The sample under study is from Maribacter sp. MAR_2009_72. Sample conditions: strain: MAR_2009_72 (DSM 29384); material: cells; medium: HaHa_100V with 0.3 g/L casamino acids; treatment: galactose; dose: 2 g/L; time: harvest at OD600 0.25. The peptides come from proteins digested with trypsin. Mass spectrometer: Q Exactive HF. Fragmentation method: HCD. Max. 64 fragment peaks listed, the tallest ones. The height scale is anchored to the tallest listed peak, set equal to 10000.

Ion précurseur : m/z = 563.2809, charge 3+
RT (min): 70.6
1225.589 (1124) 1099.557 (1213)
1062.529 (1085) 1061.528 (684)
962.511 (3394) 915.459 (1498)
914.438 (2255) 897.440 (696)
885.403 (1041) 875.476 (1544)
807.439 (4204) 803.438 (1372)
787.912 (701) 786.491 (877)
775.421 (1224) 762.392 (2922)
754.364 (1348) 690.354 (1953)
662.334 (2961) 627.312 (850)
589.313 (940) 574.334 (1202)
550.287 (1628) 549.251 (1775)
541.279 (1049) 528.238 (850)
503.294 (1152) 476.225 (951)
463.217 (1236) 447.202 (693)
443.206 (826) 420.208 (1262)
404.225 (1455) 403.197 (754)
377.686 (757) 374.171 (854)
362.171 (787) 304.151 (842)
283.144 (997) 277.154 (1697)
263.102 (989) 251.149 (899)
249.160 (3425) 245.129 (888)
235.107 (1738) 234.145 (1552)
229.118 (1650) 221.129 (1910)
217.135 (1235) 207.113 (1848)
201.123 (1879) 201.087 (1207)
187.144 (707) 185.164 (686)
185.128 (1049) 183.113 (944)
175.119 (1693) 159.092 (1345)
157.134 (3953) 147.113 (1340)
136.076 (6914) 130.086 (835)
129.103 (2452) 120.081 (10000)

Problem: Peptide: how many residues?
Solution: 13 residues long.

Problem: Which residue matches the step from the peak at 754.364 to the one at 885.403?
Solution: The difference is 131.039, which corresponds to methionine (M), residue mass 131.040.

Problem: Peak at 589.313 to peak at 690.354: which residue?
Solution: For a gap of 101.041, the match is threonine (T), with residue mass 101.048.

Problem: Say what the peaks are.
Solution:
120.081 → immonium F
159.092 → immonium W
175.119 → y1+
304.151 → b5++
377.686 → b6++
443.206 → b7++
476.225 → y3+
541.279 → y8++
589.313 → y4+
690.354 → y5+
754.364 → b6+
803.438 → y6+
885.403 → b7+

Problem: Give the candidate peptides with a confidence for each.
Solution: HRPTDFMLTLWDR, probability 90%
Looks chimeric with: WNQILGAMILEGESK/3 at m/z 563.63, with y1+ 147.113, y2+ 234.145, y4+ 420.208, y5+ 549.251, y6+ 662.334, y7+ 775.421